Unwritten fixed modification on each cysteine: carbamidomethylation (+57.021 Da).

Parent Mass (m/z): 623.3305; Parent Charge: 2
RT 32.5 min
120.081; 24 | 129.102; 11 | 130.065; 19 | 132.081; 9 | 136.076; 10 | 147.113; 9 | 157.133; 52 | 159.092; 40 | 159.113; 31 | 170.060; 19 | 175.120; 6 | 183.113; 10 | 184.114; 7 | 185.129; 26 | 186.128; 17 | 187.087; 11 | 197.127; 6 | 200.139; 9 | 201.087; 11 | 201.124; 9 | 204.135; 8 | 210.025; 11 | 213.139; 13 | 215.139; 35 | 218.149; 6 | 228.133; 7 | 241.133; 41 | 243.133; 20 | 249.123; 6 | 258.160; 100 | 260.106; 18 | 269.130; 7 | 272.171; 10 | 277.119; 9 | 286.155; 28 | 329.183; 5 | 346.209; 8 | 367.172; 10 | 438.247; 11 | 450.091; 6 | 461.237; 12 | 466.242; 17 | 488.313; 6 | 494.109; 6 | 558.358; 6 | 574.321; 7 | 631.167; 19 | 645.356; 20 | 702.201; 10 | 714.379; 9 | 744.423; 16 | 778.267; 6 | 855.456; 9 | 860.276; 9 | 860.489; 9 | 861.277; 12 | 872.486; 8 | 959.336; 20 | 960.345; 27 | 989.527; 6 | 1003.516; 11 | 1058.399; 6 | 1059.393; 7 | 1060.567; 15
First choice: EIMQVALN[+0.9840]QAK
ID confidence: 99%
Modified residues: deamidation on N8
Calculated monoisotopic mass: 1244.6435 Da
Precursor mass error: +2.4 ppm
Matched intensity: 20%
Protein match: Polyribonucleotide nucleotidyltransferase (pnp, Q8X9M3)
Protein positions: 517-527
Organism: Escherichia coli
Order not fixed by the main ion series: E1-I2
What each peak is: 129.102 (y1-H2O) | 147.113 (y1) | 200.139 (y2-H2O) | 201.124 (y2-NH3) | 215.139 (a2) | 218.149 (y2) | 243.133 (b2) | 329.183 (y3-NH3) | 346.209 (y3) | 461.237 (y4) | 574.321 (y5) | 645.356 (y6) | 744.423 (y7) | 855.456 (y8-NH3) | 872.486 (y8) | 1003.516 (y9)

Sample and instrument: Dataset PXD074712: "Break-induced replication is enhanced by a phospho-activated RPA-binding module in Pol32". The study covers Escherichia coli and Saccharomyces cerevisiae. Experimental condition: material: recombinant Trx-Pol32 RBM (aa 248-264) fusion protein expressed in E. coli; treatment: in vitro kinase reaction with TAP-tagged Rim11. Proteolytic enzyme: trypsin. MS/MS on Orbitrap Exploris 480, fragmentation by HCD.